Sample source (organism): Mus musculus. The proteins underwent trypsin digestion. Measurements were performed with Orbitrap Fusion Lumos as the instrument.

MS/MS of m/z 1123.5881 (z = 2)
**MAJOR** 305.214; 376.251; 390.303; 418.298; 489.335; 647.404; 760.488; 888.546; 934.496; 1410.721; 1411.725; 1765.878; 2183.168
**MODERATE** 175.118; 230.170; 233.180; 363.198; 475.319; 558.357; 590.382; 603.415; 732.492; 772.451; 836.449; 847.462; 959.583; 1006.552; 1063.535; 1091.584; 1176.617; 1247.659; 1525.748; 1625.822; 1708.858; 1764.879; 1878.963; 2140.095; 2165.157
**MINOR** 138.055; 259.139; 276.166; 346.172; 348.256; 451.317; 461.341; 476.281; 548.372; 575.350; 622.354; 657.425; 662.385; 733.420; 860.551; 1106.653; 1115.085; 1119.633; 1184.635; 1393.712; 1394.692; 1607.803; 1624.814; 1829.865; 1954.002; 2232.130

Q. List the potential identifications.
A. (tmtpro)-IGM(ox)VDYALESGGASVISTR, probability 0.99

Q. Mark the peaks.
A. [(175.12, "y1"), (276.17, "y2"), (363.20, "y3"), (476.28, "y4"), (575.35, "y5"), (662.39, "y6"), (733.42, "y7"), (847.46, "y9"), (934.50, "y10"), (1063.54, "y11"), (1176.62, "y12"), (1247.66, "y13"), (1410.72, "y14"), (1525.75, "y15"), (1624.81, "y16"), (418.30, "b1"), (475.32, "b2"), (622.35, "b3"), (836.45, "b5"), (259.14, "y2-NH3"), (346.17, "y3-NH3"), (1764.88, "y18-CH4SO"), (558.36, "b3-CH4SO"), (657.43, "b4-CH4SO"), (772.45, "b5-CH4SO"), (1006.55, "b7-CH4SO"), (1119.63, "b8-CH4SO"), (390.30, "a1"), (1091.58, "parent-CH4SO++"), (305.21, "tag ion")]